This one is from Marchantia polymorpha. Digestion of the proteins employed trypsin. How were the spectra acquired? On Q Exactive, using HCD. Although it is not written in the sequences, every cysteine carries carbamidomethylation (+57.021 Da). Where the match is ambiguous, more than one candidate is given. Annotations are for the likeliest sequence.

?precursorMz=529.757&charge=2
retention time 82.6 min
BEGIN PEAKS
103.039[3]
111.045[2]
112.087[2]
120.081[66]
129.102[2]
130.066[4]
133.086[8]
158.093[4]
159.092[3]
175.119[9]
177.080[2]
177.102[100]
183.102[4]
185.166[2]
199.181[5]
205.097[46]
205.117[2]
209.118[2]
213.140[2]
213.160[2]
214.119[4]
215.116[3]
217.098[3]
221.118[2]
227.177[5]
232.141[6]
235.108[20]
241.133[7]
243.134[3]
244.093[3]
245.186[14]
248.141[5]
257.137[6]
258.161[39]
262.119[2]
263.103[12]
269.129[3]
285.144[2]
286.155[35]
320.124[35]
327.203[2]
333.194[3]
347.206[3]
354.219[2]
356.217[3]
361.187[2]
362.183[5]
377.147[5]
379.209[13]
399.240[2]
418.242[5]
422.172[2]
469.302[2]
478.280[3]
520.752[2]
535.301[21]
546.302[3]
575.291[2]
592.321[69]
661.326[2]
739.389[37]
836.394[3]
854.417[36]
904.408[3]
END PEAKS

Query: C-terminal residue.
R = arginine.

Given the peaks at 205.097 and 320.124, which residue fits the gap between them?
gap=115.027; residue=aspartate (D); residue mass=115.027

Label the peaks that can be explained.
175.119 (y1 +R), 232.141 (y2 +G), 379.209 (y3 +F), 478.280 (y4 +V), 535.301 (y5 +G), 592.321 (y6 +G), 739.389 (y7 +F), 854.417 (y8 +D), 205.097 (b2 +GF), 320.124 (b3 +D), 158.093 (y1-NH3), 215.116 (y2-NH3), 362.183 (y3-NH3), 575.291 (y6-NH3), 177.102 (a2), 520.752 (p-H2O(2+)), 214.119 (internal GGV), 235.108 (internal FD-CO), 262.119 (internal FGG), 263.103 (internal FD), 361.187 (internal FGGV), 377.147 (internal DFGG), 112.087 (Imm-R-NH3), 120.081 (Imm-F)

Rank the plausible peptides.
GFDFGGVFGR [high, 99%]

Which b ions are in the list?
b2 and b3.

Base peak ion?
The peak at m/z 177.102 is assigned to a2, which represents the first 2 residues (GF), charge 1+, minus CO.

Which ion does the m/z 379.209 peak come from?
That's y3 at m/z 379.209, in other words the last 3 residues (FGR), charge 1+.

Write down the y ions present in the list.
y1, y2, y3, y4, y5, y6, y7 and y8.